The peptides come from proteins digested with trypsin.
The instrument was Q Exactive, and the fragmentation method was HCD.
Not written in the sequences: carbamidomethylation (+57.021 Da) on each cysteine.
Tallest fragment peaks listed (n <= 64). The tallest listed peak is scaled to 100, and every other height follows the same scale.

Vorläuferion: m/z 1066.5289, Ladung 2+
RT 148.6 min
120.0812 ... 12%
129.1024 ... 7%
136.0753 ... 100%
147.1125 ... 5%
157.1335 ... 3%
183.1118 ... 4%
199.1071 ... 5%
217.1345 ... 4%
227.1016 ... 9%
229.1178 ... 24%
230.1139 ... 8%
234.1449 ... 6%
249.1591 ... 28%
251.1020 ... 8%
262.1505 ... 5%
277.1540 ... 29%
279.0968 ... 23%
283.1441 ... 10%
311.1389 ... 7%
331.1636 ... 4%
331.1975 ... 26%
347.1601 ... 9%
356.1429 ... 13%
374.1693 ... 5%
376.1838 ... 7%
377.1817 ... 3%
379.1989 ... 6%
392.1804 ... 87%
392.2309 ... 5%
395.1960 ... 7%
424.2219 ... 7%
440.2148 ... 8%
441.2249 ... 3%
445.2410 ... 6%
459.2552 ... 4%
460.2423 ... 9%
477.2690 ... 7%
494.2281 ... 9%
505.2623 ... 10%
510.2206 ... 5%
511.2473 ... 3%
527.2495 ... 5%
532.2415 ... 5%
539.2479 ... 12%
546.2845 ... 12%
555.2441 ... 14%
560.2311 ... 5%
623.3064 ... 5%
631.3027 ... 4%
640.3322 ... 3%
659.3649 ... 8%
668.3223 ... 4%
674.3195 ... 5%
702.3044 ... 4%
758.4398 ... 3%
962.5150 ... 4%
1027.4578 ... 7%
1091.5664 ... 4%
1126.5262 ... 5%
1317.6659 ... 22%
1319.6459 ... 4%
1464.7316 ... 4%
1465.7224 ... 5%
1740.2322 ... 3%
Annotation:
120.0812 F immonium
129.1024 y1-H2O
136.0753 Y immonium
147.1125 y1
199.1071 PE-CO internal
227.1016 PE internal
229.1178 b2
234.1449 y2
249.1591 YL-CO internal
251.1020 DY-CO internal
277.1540 YL internal
279.0968 DY internal
283.1441 YF-CO internal
311.1389 YF internal
331.1975 y3
356.1429 PEE internal
374.1693 b3-H2O
392.1804 b3
424.2219 LYF internal
440.2148 YLY internal
445.2410 y4
477.2690 a4
505.2623 b4
546.2845 y5
555.2441 DYLY internal
560.2311 PEEGF internal
640.3322 a5
659.3649 y6
668.3223 b5
758.4398 y7
962.5150 y9
1091.5664 y10
1317.6659 y12
1464.7316 y13
1465.7224 y13 M+1
Ranking:
  IDYLYFPEEGFVITNPSK (secure)
PTMs: none; Molecular formula: C102H146N20O30; Calculated mass: 2131.0514 Da; Precursor error: -3.8 ppm; Matched intensity: 77%; Bonds covered: 14 of 17; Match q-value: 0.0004; Observed mass: 2131.043 Da; Residues whose order the peaks leave open: I1-D2, P7-E8, G10-F11